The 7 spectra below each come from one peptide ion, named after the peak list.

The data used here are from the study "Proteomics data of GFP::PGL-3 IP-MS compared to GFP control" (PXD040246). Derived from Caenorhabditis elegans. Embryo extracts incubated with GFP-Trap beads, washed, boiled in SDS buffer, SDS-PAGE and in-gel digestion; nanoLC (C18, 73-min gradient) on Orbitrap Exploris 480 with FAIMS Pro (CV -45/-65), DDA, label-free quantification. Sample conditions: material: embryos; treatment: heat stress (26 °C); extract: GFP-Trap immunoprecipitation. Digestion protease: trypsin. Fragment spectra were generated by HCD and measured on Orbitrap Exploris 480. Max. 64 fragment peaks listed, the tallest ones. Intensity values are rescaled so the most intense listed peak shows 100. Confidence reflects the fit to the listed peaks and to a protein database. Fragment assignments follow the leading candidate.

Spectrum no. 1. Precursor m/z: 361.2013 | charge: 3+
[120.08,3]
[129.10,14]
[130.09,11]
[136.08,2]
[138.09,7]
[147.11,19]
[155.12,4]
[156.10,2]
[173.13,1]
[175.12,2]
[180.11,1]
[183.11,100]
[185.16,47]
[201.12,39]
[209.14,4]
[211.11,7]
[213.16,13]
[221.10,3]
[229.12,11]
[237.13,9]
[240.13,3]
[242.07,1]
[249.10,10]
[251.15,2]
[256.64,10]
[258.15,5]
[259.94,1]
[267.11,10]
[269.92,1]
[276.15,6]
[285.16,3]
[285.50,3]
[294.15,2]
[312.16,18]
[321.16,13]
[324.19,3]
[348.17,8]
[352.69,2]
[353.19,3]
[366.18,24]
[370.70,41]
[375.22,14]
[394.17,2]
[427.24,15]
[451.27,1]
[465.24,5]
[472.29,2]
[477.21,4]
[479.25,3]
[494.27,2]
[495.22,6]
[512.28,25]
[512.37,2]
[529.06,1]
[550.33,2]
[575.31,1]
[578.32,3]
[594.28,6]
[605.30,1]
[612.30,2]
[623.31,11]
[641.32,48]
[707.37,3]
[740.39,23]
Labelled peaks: 147.11 y1+ +K | 276.15 y2+ +E | 375.22 y3+ +V | 512.28 y4+ +H | 256.64 y4++ | 641.32 y5+ +E | 321.16 y5++ | 740.39 y6+ +V | 370.70 y6++ | 427.24 y7++ +L | 285.16 y7+++ | 229.12 b2+ +EV | 707.37 b6+ | 129.10 y1-H2O+ | 130.09 y1-NH3+ | 258.15 y2-H2O+ | 494.27 y4-H2O+ | 623.31 y5-H2O+ | 312.16 y5-H2O++ | 211.11 b2-H2O+ | 324.19 b3-H2O+ | 201.12 a2+ | 185.16 internal VL-CO | 209.14 internal HV-CO | 213.16 internal VL | 237.13 internal HV | 249.10 internal EH-H2O | 267.11 internal EH | 348.17 internal VEH-H2O | 366.18 internal VEH | 465.24 internal VEHV | 495.22 internal EHVE
Putative peptide: EVLVEHVEK, 99%
Explained intensity: 73% | Backbone bonds with an ion: 7 of 8 | Species: Caenorhabditis elegans

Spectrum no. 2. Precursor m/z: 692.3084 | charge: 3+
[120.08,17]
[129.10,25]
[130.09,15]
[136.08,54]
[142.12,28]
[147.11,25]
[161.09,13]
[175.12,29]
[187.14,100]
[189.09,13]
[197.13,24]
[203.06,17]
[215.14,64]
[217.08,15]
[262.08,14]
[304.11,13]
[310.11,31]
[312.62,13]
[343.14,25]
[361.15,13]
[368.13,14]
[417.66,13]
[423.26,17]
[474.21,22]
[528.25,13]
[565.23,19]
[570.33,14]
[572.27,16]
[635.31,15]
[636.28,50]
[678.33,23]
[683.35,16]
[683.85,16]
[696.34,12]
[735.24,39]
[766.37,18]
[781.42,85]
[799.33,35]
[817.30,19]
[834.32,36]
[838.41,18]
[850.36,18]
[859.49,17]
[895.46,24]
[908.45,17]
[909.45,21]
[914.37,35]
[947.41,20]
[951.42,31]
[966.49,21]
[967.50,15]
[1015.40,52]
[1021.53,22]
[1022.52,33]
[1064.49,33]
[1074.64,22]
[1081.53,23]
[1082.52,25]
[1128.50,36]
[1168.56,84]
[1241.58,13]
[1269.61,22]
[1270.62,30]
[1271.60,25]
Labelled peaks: 175.12 y1+ +R | 565.23 y4+ +QM[Oxidation]D | 636.28 y5+ +A | 799.33 y6+ +Y | 914.37 y7+ +D | 1015.40 y8+ +T | 1128.50 y9+ +I | 1241.58 y10+ +I | 217.08 b2+ +TD | 834.32 b7+ | 947.41 b8+ +I | 572.27 y5-CH4SO+ | 850.36 y7-CH4SO+ | 1064.49 y9-CH4SO+ | 817.30 b7-NH3+ | 189.09 a2+ | 136.08 immonium Y
Putative peptide: TDM[Oxidation]ENQVIITDYAQM[Oxidation]DR, 99%
Explained intensity: 29% | Backbone bonds with an ion: 9 of 16 | Species: Caenorhabditis elegans

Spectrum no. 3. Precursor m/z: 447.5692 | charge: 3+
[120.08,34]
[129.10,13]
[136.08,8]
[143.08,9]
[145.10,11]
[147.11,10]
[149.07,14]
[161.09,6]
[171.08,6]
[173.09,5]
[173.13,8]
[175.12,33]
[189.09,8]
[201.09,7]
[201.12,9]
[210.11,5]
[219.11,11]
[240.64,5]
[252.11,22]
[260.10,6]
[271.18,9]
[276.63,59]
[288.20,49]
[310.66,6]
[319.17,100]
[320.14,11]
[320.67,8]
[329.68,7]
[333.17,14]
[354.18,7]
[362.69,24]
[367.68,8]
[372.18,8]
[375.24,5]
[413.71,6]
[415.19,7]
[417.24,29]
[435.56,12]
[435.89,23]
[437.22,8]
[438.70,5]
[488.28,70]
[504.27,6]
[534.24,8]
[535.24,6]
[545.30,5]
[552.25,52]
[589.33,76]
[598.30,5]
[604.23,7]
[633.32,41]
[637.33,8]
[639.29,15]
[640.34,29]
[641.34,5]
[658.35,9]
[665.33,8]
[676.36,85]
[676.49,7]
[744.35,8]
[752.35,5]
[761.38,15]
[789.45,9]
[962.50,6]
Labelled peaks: 175.12 y1+ +R | 288.20 y2+ +L | 417.24 y3+ +E | 488.28 y4+ +A | 589.33 y5+ +T | 676.36 y6+ +S | 789.45 y7+ +I | 545.30 y10++ +KGD | 252.11 b2+ +HN | 437.22 b4+ +KG | 219.11 b4++ | 552.25 b5+ +D | 276.63 b5++ | 665.33 b6+ +I | 333.17 b6++ | 271.18 y2-NH3+ | 658.35 y6-H2O+ | 329.68 y6-H2O++ | 210.11 b4-H2O++ | 534.24 b5-H2O+ | 367.68 b7-H2O++ | 145.10 internal TA-CO | 161.09 internal ST-CO | 171.08 internal ST-H2O | 173.09 internal TA | 173.13 internal IS-CO | 189.09 internal ST | 201.09 internal AE | 201.12 internal IS | 415.19 internal NKGD
Putative peptide: HNKGDISTAELR, 99%
Explained intensity: 57% | Backbone bonds with an ion: 9 of 11 | Species: Caenorhabditis elegans

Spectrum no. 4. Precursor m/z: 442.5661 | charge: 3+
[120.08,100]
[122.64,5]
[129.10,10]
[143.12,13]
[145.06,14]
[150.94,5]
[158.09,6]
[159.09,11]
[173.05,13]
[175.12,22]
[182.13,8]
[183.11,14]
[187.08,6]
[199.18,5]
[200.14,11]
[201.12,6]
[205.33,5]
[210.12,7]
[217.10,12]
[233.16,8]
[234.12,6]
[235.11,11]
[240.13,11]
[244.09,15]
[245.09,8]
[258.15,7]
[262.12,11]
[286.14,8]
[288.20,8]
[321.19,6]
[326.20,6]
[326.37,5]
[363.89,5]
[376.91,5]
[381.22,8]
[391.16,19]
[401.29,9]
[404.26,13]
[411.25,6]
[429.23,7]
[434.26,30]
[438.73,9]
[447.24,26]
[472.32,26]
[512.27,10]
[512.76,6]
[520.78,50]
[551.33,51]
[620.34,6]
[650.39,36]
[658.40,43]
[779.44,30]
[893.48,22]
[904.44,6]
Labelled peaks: 175.12 y1+ +R | 404.26 y3+ +TK | 551.33 y4+ +F | 650.39 y5+ +V | 779.44 y6+ +E | 893.48 y7+ +N | 447.24 y7++ | 520.78 y8++ +F | 173.05 b2+ +DG | 286.14 b3+ +I | 158.09 y1-NH3+ | 381.22 y6-H2O++ | 438.73 y7-NH3++ | 512.27 y8-NH3++ | 145.06 a2+ | 258.15 a3+ | 244.09 internal NE | 262.12 internal FN | 391.16 internal FNE | 120.08 immonium F
Putative peptide: DGIFNEVFTKR, 99%
Explained intensity: 58% | Backbone bonds with an ion: 8 of 10 | Species: Caenorhabditis elegans

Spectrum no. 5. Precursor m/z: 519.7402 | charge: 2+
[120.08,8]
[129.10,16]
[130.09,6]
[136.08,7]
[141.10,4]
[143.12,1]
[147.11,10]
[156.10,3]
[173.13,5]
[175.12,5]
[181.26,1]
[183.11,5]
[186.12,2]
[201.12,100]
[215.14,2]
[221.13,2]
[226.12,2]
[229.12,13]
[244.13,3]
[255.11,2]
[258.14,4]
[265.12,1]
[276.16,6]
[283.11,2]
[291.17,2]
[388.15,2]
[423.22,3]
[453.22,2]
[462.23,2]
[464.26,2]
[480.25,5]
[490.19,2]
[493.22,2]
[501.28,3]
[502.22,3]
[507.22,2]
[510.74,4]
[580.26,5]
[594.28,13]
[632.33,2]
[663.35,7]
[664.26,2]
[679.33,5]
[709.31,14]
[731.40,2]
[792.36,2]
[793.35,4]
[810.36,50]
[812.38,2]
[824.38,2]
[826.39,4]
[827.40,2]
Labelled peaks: 147.11 y1+ +K | 276.16 y2+ +E | 423.22 y3+ +F | 480.25 y4+ +G | 594.28 y5+ +N | 709.31 y6+ +D | 810.36 y7+ +T | 462.23 y8++ +L | 229.12 b2+ +DL | 129.10 y1-H2O+ | 130.09 y1-NH3+ | 258.14 y2-H2O+ | 792.36 y7-H2O+ | 453.22 y8-H2O++ | 201.12 a2+ | 510.74 prec-H2O++ | 215.14 internal LT | 388.15 internal TDNG | 120.08 immonium F
Putative peptide: DLTDNGFEK, 99%
Explained intensity: 72% | Backbone bonds with an ion: 8 of 8 | Species: Caenorhabditis elegans

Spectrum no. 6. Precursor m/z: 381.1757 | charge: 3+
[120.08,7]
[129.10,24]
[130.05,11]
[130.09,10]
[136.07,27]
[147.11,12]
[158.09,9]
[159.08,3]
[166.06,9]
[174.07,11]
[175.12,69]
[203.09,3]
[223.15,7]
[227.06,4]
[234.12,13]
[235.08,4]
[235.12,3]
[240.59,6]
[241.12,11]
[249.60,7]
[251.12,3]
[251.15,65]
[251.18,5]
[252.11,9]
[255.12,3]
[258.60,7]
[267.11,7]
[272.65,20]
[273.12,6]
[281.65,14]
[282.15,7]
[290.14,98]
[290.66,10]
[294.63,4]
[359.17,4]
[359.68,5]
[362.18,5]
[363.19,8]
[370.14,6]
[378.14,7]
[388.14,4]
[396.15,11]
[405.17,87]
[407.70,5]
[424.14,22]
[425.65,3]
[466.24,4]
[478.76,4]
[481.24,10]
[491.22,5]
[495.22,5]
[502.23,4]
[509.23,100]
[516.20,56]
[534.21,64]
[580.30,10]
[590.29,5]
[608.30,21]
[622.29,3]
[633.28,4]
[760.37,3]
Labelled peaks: 175.12 y1+ +R | 290.14 y2+ +D | 405.17 y3+ +D | 203.09 y3++ | 534.21 y4+ +E | 633.28 y5+ +V | 251.15 b2+ +LH | 509.23 b4+ +EE | 255.12 b4++ | 608.30 b5+ +V | 158.09 y1-NH3+ | 273.12 y2-NH3+ | 388.14 y3-NH3+ | 516.20 y4-H2O+ | 258.60 y4-H2O++ | 362.18 b3-H2O+ | 491.22 b4-H2O+ | 590.29 b5-H2O+ | 223.15 a2+ | 481.24 a4+ | 580.30 a5+ | 267.11 internal HE | 378.14 internal HEE-H2O | 396.15 internal HEE
Putative peptide: LHEEVEDDR, 99%
Explained intensity: 68% | Backbone bonds with an ion: 6 of 8 | Species: Caenorhabditis elegans

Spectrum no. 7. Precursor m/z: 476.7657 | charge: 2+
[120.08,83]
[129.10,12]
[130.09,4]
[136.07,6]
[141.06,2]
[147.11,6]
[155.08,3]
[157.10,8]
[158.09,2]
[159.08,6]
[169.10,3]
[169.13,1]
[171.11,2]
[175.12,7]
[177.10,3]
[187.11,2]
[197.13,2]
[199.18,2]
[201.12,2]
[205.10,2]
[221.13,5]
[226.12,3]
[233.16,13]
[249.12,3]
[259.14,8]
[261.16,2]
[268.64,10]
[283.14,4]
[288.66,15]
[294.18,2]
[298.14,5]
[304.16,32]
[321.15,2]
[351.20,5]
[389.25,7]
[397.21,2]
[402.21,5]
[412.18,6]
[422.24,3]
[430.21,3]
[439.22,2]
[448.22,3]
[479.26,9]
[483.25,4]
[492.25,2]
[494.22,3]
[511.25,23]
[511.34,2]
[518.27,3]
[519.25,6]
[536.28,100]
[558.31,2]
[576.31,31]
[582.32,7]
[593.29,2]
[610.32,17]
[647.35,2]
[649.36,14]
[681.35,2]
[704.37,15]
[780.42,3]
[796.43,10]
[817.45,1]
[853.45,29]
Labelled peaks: 175.12 y1+ +R | 439.22 y3+ +TY | 536.28 y4+ +P | 268.64 y4++ | 649.36 y5+ +I | 796.43 y6+ +F | 853.45 y7+ +G | 157.10 b2+ +VG | 304.16 b3+ +F | 158.09 y1-NH3+ | 321.15 y2-NH3+ | 518.27 y4-H2O+ | 519.25 y4-NH3+ | 129.10 a2+ | 177.10 internal GF-CO | 205.10 internal GF | 233.16 internal FI-CO | 261.16 internal FI | 120.08 immonium F | 136.07 immonium Y
Putative peptide: VGFIPTYR, 99%
Explained intensity: 59% | Backbone bonds with an ion: 6 of 7 | Species: Caenorhabditis elegans